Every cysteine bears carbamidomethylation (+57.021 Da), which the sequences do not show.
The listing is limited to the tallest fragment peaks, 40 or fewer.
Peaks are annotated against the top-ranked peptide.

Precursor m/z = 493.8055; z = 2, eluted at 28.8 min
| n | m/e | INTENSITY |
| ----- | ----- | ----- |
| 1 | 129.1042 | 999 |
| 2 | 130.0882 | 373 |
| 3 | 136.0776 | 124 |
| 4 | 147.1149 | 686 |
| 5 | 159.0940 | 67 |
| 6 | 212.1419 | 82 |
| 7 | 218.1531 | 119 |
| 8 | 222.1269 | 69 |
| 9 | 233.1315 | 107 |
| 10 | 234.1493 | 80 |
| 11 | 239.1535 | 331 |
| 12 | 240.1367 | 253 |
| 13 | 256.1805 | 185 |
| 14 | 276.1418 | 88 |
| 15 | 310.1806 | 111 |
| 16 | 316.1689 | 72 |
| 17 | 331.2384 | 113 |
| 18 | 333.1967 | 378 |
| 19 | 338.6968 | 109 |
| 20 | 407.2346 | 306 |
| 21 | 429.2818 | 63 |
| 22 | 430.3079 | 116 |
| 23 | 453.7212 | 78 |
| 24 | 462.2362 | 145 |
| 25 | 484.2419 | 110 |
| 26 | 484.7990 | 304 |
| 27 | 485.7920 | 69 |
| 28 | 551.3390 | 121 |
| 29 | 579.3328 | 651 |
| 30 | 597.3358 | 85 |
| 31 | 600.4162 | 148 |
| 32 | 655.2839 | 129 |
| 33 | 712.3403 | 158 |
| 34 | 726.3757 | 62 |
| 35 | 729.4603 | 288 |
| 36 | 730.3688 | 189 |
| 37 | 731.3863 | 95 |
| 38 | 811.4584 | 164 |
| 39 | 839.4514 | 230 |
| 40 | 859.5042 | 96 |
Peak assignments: 147.1149 = y1; 218.1531 = y2; 331.2384 = y3; 430.3079 = y4; 600.4162 = y6; 729.4603 = y7; 429.2818 = y8^2; 129.1042 = y1-18; 130.0882 = y1-17; 240.1367 = b2-18; 484.7990 = parent-18^2
Proposed peptide: EKEAVVLAK
Confidence in the match: confident, 99%
Other candidates: none in contention
Modifications: none
Monoisotopic mass: 985.5808 Da
Precursor mass error: +15.8 ppm
Share of listed intensity explained: 44%
Bond coverage: 7 of 8
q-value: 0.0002
Order not fixed by the main ion series: A4-V5

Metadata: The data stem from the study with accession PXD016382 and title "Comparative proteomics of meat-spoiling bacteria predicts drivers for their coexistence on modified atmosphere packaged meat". Conditions of this sample: material: bacterial cells; medium: meat simulation medium; time: exponential growth phase. Proteins were digested with trypsin. The fragmentation method was HCD, and the measurements were made on Q Exactive HF-X.